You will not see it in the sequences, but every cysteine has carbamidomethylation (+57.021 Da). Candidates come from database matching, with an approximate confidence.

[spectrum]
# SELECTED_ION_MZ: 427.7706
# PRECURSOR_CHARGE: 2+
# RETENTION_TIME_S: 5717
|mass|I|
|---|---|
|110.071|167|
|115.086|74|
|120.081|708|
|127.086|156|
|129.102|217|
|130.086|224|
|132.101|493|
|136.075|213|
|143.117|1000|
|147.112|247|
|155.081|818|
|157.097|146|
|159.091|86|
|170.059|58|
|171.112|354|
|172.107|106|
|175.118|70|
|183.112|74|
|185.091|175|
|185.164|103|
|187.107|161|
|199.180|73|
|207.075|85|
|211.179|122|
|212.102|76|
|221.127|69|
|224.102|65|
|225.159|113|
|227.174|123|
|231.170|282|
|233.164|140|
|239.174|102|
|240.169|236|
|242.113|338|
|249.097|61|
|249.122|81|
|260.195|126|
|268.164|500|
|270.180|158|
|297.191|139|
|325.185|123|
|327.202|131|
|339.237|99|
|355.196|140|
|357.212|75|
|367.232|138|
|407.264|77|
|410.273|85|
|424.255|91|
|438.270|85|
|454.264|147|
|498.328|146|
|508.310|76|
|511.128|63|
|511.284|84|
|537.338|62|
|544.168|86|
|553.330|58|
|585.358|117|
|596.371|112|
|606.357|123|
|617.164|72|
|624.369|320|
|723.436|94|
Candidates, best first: {"GLVSPGIVL": "near certain"}
Modifications: none; Precursor error: -0.8 ppm; Matched intensity: 42%; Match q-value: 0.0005; Protein match: Actin-related protein 2/3 complex subunit 3 (Bma-arx-5, A0A4E9F512); Protein positions: 181-189; Precursor neutral mass: 853.527 Da; Order not shown by the fragments: G1-L2
Peak labels:
| m/z | ion |
|---|---|
| 143.117 | a2 |
| 268.164 | int. PGI |
| 132.101 | y1 |
| 171.112 | b2 |
| 242.113 | int. SPG |
| 624.369 | b7 |
| 231.170 | y2 |
| 270.180 | b3 |
| 454.264 | b5 |
| 498.328 | y5 |
| 355.196 | int. SPGI |
| 367.232 | int. PGIV |
| 606.357 | b7-H2O |
| 585.358 | y6 |
| 596.371 | a7 |
| 723.436 | b8 |
| 511.284 | b6 |
| 357.212 | b4 |
| 224.102 | int. SPG-H2O |

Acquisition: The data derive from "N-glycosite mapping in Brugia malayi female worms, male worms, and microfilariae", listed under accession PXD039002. Biological source: Brugia malayi. Conditions of this sample: material: microfilariae; time: microfilariae; treatment: PNGase F deglycosylation in 18O water; extract: total tryptic peptides (no enrichment). Enzymatic digestion was performed using trypsin. The instrument was Q Exactive, and the fragmentation method was HCD.